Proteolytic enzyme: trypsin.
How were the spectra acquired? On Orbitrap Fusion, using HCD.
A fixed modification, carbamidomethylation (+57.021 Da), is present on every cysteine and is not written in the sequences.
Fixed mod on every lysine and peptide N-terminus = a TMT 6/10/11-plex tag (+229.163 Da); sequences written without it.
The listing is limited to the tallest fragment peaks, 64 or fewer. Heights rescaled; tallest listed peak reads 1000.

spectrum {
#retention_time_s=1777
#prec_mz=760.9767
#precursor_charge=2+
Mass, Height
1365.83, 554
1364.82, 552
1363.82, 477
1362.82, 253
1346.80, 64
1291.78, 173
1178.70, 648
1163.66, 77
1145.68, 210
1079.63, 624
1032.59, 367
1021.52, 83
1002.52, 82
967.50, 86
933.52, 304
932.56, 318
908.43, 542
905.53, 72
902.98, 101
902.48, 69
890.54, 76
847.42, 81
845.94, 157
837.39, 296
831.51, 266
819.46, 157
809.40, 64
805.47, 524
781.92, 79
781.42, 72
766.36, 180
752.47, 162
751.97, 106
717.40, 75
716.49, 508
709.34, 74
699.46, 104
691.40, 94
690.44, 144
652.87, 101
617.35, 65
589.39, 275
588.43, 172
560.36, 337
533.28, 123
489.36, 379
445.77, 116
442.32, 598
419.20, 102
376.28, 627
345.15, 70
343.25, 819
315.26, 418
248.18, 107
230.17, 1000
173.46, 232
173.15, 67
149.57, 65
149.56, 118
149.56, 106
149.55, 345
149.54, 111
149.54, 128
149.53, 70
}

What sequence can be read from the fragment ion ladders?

With a charge of 2+, the precursor at m/z 760.9767 amounts to 1519.939 Da as a neutral molecule.

y ions in order from the C-terminus, measured from water plus a proton (19.018):
y1 376.28: +357.26 = K(+229.16)
y2 489.36: +113.08 = L/I
y3 588.43: +99.07 = V
y4 716.49: +128.06 = Q
y5 831.51: +115.02 = D
y6 932.56: +101.05 = T
y7 1079.63: +147.07 = F
y8 1178.70: +99.07 = V
The whole peptide (MH+) lies 342.25 above the last y ion, matching L/I with the terminal +229.16

b series, read from the N-terminus, beginning at a proton (1.007):
b1 343.25: +342.24 = L/I with the terminal +229.16
b2 442.32: +99.07 = V
b3 589.39: +147.07 = F
b4 690.44: +101.05 = T
b5 805.47: +115.03 = D
b6 933.52: +128.05 = Q
b7 1032.59: +99.07 = V
b8 1145.68: +113.09 = L/I
Step from the final b ion to the whole peptide (MH+ - H2O): 357.26 = K(+229.16)

Peptide: IVFTDQVLK | calculated mass: 1519.938 Da. These steps cannot tell L from I.

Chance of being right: 0.99
Annotation:
y_1+: 376.28
y_2+: 489.36
y_3+: 588.43
y_4+: 716.49
y_5+: 831.51
y_6+: 932.56
y_7+: 1079.63
y_8+: 1178.70
b_1+: 343.25
b_2+: 442.32
b_3+: 589.39
b_4+: 690.44
b_5+: 805.47
b_6+: 933.52
b_7+: 1032.59
b_8+: 1145.68
y_4-NH3+: 699.46
a_1+: 315.26
a_6+: 905.53
precursor-H2O++: 751.97
whole tag: 230.17
precursor-H2O++ iso1: 752.47